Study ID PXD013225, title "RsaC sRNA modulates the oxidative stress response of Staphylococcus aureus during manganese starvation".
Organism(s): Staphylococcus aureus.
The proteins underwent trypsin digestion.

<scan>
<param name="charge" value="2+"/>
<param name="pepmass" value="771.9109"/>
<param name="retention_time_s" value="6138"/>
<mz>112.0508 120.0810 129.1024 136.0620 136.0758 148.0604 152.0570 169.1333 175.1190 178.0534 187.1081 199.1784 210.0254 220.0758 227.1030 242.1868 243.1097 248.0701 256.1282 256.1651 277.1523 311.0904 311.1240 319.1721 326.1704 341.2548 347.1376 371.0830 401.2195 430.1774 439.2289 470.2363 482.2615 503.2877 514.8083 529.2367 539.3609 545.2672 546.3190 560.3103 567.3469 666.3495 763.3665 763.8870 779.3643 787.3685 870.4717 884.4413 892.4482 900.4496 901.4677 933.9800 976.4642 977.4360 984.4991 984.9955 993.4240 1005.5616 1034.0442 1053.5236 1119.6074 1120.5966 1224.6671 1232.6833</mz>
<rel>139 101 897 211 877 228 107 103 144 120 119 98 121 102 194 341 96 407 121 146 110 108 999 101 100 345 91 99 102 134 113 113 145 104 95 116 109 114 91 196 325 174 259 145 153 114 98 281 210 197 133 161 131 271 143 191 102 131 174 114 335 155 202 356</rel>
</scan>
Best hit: LKVPEPVNQNIYE
How sure: confident, 99%
Mods: none; Elemental formula: C70H111N17O22; Calculated monoisotopic mass: 1541.8090 Da; Bond coverage: 7 of 12; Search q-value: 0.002; Precursor neutral mass: 1541.807 Da
Assignments:
136.0758: imm Y
148.0604: y1
242.1868: b2
311.1240: y2
326.1704: internal VPE
341.2548: b3
439.2289: internal PVNQ
470.2363: internal NQNI
503.2877: b9(2+)
560.3103: b10(2+)
567.3469: b5
666.3495: internal PVNQNI
976.4642: y8
1005.5616: b9
1119.6074: b10
1232.6833: b11